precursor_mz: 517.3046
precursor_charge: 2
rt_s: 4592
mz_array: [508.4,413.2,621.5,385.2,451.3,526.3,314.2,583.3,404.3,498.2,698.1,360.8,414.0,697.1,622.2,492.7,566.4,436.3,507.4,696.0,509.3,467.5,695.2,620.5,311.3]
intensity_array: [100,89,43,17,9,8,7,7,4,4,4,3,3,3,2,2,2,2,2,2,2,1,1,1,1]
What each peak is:
mz,ion
451.3,y1
621.5,y3
413.2,b4
583.3,b6
385.2,a4
508.4,prec-H2O^2
414.0,b4 13C
Proposed peptide: (ac)-MAAPAVK(tmtpro)
Confidence: uncertain, 50%
Precursor neutral mass: 1032.595 Da

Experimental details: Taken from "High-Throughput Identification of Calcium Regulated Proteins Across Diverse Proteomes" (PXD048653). The origin of the sample is Homo sapiens. Sample details: strain: HEK293T; material: cell lysate, soluble fraction after heating; treatment: thermal gradient 42-62 °C (PISA); fraction: 3. The peptides come from proteins digested with trypsin. Fragmentation: CID; instrument: Orbitrap Eclipse. Fragment m/z values are accurate only to about 0.5.